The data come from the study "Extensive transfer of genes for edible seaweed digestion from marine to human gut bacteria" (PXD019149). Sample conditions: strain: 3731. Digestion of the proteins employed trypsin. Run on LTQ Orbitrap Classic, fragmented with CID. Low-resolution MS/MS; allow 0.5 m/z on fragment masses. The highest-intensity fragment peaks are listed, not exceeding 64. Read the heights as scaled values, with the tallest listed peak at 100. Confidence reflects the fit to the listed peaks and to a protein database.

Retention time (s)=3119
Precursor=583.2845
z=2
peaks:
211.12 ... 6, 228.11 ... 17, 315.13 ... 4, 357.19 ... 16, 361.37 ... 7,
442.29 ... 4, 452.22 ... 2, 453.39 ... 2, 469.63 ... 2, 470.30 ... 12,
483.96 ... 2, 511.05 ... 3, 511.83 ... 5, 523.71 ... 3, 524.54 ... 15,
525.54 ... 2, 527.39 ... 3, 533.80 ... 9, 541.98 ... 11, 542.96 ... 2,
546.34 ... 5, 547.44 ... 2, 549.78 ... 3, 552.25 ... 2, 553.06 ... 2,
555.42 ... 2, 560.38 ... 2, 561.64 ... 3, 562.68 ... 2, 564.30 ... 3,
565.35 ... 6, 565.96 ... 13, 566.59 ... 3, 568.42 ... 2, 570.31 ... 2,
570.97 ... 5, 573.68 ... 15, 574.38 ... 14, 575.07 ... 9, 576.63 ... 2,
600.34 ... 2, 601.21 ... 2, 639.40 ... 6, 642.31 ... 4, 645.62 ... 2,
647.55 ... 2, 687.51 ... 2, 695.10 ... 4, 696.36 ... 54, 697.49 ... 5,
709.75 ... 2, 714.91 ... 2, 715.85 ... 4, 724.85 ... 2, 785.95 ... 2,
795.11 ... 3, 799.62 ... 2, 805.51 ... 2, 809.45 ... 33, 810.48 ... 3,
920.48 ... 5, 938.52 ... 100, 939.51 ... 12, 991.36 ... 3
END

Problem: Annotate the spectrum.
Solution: {"y(2) +WR": 361.37, "y(4) +DY": 639.40, "y(5) +G": 696.36, "y(6) +I": 809.45, "y(7) +E": 938.52, "y(8)²⁺ +Q": 533.80, "b(2) +VQ": 228.11, "b(3) +E": 357.19, "b(4) +I": 470.30, "b(5) +G": 527.39, "b(6) +D": 642.31, "b(7) +Y": 805.51, "b(8) +W": 991.36, "y(7)-H2O": 920.48, "b(2)-NH3": 211.12, "a(4)": 442.29, "precursor-H2O²⁺": 574.38, "y(5) isotope": 697.49, "y(6) isotope": 810.48, "y(7) isotope": 939.51}

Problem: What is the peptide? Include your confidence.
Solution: {"VQEIGDYWR": "high, 99%"}

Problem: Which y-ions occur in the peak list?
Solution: y2, y4, y5, y6, y7 and y8.

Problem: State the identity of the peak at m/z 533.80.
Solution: At m/z 533.80: y(8)²⁺, corresponding to the last 8 residues (QEIGDYWR), charge 2+.

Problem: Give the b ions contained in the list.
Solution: b2, b3, b4, b5, b6, b7 and b8.